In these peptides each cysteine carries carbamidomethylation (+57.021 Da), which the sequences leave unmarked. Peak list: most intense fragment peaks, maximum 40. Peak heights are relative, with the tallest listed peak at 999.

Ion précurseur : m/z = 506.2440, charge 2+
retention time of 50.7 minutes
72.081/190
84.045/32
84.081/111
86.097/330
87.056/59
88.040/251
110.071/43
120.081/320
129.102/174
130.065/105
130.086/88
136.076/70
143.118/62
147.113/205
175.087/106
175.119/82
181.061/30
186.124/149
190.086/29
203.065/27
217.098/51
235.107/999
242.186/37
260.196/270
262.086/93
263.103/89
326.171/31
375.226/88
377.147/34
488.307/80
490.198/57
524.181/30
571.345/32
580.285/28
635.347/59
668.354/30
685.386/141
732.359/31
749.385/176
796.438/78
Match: DFNM[Oxidation]IDLK
Confidence: 99%
PTMs: oxidation on M4
Error: -0.8 ppm
Share of listed intensity explained: 77%
Backbone bonds with an ion: 6 of 7
From protein: DNA-directed RNA polymerase I subunit RPA1 (POLR1A, O95602)
Position in protein: 857-864
Organism: Homo sapiens
Measured neutral mass: 1010.473 Da
Assignments: {"147.113": "y1", "260.196": "y2", "375.226": "y3", "488.307": "y4", "635.347": "y5", "749.385": "y6", "263.103": "b2", "377.147": "b3", "524.181": "b4", "129.102": "y1-H2O", "130.086": "y1-NH3", "242.186": "y2-H2O", "571.345": "y5-CH4SO", "685.386": "y6-CH4SO", "732.359": "y6-NH3", "88.040": "a1", "235.107": "a2", "262.086": "int. NM[Oxidation]", "490.198": "int. NM[Oxidation]ID", "84.081": "K-NH3 immonium", "86.097": "L/I immonium", "87.056": "N immonium", "120.081": "F immonium"}

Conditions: The sample material stems from Homo sapiens. The sample: method: label-free. Enzyme: trypsin. Peptides were fragmented with HCD.